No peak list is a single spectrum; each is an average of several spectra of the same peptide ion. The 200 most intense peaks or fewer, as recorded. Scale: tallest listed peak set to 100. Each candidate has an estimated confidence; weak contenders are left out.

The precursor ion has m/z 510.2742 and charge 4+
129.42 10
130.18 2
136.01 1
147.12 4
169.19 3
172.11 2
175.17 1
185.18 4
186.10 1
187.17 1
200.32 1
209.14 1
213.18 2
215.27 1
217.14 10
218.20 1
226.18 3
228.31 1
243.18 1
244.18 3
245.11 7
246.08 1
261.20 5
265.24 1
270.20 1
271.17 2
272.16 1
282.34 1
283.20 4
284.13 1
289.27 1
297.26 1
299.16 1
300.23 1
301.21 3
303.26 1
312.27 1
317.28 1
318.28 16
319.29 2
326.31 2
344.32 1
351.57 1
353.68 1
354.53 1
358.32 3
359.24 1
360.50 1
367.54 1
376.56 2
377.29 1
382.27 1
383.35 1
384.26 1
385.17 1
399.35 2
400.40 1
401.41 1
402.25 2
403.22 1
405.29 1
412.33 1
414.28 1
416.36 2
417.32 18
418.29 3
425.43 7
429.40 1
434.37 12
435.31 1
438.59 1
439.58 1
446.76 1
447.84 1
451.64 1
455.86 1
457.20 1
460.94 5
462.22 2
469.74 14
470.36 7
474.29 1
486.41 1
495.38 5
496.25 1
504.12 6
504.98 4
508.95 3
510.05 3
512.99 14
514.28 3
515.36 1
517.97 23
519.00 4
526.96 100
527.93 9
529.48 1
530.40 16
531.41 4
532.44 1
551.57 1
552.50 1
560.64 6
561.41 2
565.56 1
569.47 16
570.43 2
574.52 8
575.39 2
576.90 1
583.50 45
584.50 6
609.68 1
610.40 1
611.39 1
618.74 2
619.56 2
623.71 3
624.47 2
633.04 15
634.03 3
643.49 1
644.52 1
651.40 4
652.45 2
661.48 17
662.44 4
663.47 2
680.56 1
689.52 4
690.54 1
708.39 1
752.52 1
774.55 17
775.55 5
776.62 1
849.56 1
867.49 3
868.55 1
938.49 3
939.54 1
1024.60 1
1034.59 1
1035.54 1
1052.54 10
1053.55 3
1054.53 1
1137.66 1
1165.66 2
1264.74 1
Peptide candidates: {"ELRDHTDANIVIMLVGNK": 0.99}
Elemental formula: C87H148N26O28S; Share of listed intensity explained: 58%; Backbone bonds with an ion: 13 of 17; Order not shown by the fragments: E1-D4, T6-D7
Labelled peaks:
b9²⁺ 526.96
b10²⁺ 583.50
b9-H2O²⁺ 517.97
y4 417.32
y7 774.55
y6 661.48
y3 318.28
y5 530.40
b11²⁺ 633.04
b8²⁺ 469.74
b7²⁺ 434.37
b9 1052.54
y2 261.20
y7 13C 775.55
y6 13C 662.44
y1 147.12
b5 651.40
b12²⁺ 689.52
y5 13C 531.41
b9 13C 1053.55
y4 13C 418.29
b4 514.28
b7 867.49
y3-NH3 301.21
b8 938.49
y2-NH3 244.18
b5²⁺ 326.31
b5 13C 652.45
b4 13C 515.36
b8 13C 939.54
b7 13C 868.55

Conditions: The specimen is from Zea mays. Fragmentation by HCD. Fragment m/z values are accurate only to about 0.5.